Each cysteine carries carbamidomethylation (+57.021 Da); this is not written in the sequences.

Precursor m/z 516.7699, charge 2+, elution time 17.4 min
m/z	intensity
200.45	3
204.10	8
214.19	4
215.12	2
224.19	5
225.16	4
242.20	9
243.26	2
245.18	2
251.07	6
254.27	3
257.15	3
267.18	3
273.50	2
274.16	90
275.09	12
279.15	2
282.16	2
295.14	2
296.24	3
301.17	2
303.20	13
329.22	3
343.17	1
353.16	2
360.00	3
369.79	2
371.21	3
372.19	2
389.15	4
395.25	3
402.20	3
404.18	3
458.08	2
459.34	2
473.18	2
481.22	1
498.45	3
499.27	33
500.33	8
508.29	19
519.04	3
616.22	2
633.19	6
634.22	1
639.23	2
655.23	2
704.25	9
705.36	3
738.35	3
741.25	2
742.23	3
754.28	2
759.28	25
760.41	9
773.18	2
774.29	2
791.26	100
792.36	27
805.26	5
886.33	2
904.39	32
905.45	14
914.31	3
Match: KISADEDVR
Certainty: confident, 99%
Mods: none
Formula: C42H73N13O17
Share of listed intensity explained: 65%
Cleavages seen: 6 of 8
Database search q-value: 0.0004
Precursor neutral mass: 1031.525 Da
Ion assignments: 214.19 is a2, 224.19 is b2-H2O, 242.20 is b2, 257.15 is y2-NH3, 274.16 is y2, 329.22 is b3, 389.15 is y3, 633.19 is y5, 634.22 is y5 iso1, 704.25 is y6, 705.36 is y6 iso1, 742.23 is b7-NH3, 759.28 is b7, 760.41 is b7 iso1, 791.26 is y7, 792.36 is y7 iso1, 904.39 is y8, 905.45 is y8 iso1

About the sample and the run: The sample comes from Bacillus subtilis subsp. subtilis NCIB 3610 = ATCC 6051 = DSM 10. Sample details: strain: NCIB 3610; material: pellicle biofilm cells; time: 32 h. The peptides result from digestion with trypsin. The spectra were recorded with HCD fragmentation. Fragments were measured at unit resolution, so match them within 0.5 m/z.